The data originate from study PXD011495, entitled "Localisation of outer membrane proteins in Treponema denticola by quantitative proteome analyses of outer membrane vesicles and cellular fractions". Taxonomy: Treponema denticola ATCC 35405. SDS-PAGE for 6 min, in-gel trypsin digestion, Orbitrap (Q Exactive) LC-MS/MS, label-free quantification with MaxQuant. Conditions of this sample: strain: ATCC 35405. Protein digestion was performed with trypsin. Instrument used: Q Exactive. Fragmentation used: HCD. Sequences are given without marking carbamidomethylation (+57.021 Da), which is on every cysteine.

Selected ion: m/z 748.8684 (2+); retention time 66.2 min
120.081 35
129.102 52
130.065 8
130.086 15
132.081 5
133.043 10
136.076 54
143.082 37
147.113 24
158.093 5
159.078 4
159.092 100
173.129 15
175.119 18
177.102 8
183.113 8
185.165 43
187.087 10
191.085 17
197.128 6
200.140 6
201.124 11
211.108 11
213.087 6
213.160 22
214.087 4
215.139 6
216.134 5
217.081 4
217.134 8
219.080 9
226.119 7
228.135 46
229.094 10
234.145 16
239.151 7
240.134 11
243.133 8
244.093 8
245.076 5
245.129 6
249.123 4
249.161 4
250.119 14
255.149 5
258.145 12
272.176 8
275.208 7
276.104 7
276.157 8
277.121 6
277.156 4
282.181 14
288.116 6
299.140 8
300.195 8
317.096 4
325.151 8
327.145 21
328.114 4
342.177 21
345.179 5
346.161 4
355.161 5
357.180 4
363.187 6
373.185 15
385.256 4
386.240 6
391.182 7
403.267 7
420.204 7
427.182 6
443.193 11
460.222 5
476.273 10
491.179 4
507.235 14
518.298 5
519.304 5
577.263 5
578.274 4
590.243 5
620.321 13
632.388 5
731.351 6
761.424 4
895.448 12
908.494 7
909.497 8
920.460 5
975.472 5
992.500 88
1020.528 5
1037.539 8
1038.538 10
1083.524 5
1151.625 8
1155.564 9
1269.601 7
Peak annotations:
992.500  y_9
136.076  Y immonium
228.135  b_2
120.081  F immonium
342.177  b_3
175.119  y_1
373.185  int PFQ
507.235  y_5
620.321  y_6
258.145  int LSG
895.448  y_8
240.134  int LSG-18
211.108  b_2-17
1155.564  y_10
325.151  b_3-17
420.204  y_4
1269.601  y_11
200.140  a_2
731.351  b_6-18
975.472  y_9-17
158.093  y_1-17
Putative peptide: LNNYPFQLSGGMR, 0.99
Modifications: none
From protein: Oligopeptide/dipeptide ABC transporter, ATP-binding protein (TDE_0986, Q73P14)
Residues: 151-163
Organism: Treponema denticola
Stretches of unproven order: L1-N2, F6-Q7, G10-M12
Probably co-isolated: IVSLYDETVIESK, charge 2, m/z 748.40; its peaks: y_1 147.113, b_2 213.160, y_2 234.145, b_3 300.195, y_3 363.187, y_4 476.273, y_8 920.460, b_9 1020.528, y_9 1083.524